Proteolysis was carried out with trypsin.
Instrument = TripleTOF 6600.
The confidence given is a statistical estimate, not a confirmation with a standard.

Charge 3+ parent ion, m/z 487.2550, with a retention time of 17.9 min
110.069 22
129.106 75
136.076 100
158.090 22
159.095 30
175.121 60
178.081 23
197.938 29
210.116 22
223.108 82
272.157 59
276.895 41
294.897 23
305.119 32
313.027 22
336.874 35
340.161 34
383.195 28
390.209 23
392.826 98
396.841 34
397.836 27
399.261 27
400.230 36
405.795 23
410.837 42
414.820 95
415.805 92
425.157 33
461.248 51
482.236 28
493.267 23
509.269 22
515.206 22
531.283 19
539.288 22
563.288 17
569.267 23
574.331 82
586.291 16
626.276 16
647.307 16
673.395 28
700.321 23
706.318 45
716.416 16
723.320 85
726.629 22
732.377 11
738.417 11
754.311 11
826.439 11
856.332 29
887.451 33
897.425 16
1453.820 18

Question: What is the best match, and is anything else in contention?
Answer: KVDENNSVLATNR (prob. 99%)

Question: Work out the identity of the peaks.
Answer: y1-NH3 (158.09), y1 (175.12), y3 (390.21), y4 (461.25), b5-NH3 (569.27), y5 (574.33), b5 (586.29), y6 (673.40), b6 (700.32)

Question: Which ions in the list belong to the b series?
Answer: b5 and b6.

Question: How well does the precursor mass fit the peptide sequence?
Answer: The m/z calculates to 487.2548, so the error is +0.3 ppm.

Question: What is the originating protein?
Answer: SsrA-binding protein (smpB, Q8NS75), residues 7 to 19.

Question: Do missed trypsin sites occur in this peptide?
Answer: 1 skipped, after K1.